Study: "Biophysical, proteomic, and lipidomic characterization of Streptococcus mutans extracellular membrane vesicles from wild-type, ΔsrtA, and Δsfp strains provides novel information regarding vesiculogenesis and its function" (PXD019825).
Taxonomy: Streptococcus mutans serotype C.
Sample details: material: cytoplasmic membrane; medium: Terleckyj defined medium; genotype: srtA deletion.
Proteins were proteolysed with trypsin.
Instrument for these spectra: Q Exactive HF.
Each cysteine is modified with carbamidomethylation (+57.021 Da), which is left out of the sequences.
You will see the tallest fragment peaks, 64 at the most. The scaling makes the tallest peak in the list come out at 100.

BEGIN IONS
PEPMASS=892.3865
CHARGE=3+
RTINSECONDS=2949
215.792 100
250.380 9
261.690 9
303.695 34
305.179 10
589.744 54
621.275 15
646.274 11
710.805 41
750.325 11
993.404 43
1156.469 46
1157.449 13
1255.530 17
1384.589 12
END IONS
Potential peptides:
  GAENWMHSHQIEVYNEENSDSAK | 90%
PTMs: none; Calculated mass: 2674.1354 Da; Cleavages seen: 8 of 22; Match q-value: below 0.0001; Protein match: Glutamate synthase large subunit (gltB, A0AAX1K0V6); Position in protein: 259-281; Observed mass: 2674.138 Da; Residues the ladder does not order: G1-Q10, N15-E16, N18-D20, S21-K23
Ion assignments: y3 305.179; b10^2 589.744; y6 621.275; b11^2 646.274; b12^2 710.805; y7 750.325; y9 993.404; y10 1156.469; y11 1255.530; y12 1384.589